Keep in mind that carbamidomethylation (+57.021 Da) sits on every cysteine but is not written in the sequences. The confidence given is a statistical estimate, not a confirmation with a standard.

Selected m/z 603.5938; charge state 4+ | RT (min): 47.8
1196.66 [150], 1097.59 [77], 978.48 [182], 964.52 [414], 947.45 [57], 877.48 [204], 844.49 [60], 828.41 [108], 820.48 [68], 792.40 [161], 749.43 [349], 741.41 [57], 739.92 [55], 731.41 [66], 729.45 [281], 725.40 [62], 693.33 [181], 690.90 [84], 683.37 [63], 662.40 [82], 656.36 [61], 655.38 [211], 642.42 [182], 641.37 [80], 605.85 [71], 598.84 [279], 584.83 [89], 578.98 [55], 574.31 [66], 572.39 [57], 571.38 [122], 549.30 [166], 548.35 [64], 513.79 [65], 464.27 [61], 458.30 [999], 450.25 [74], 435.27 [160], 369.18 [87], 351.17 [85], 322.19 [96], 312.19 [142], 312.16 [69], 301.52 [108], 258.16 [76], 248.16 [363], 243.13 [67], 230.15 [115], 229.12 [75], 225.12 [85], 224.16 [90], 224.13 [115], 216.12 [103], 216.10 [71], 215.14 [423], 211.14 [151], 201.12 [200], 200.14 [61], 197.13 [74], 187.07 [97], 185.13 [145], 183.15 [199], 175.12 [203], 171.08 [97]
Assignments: 183.15: int IP-28, 185.13: b2, 187.07: int DA, 197.13: int IT-18, 201.12: int LD-28, 211.14: int IP, 215.14: int IT, 216.10: int NT, 229.12: int LD, 230.15: y2-18, 248.16: y2, 312.19: b6-17^2, 458.30: y4, 464.27: y9-17^2, 513.79: b9^2, 549.30: b10^2, 571.38: y5, 598.84: b11^2, 642.42: y6, 655.38: b12^2, 690.90: b13^2, 725.40: b14-18^2, 729.45: y7, 877.48: y17-18^2, 1097.59: b10, 1196.66: b11
Potential peptides:
1. ALDKLVRDDAVLASNTSAIPITK (99%)
Molecular formula: C105H183N29O35
Mass error: +1.2 ppm
Backbone bonds with an ion: 11 of 22
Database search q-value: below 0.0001
Protein match: 3-hydroxyacyl-CoA dehydrogenase family protein (OGH68_25120, A0ABY6IE16)
Residues: 102-124
Taxon: Streptomyces peucetius
Probable second peptide in the scan: ELSGASNILFR, 2+, precursor 603.83. Ions: 175.12: y1, 243.13: b2, 322.19: y2, 435.27: y3, 548.35: y4, 662.40: y5, 749.43: y6, 964.52: y9

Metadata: Biological source: Streptomyces peucetius subsp. caesius. Digestion: trypsin. Instrument and fragmentation method: Q Exactive HF, HCD.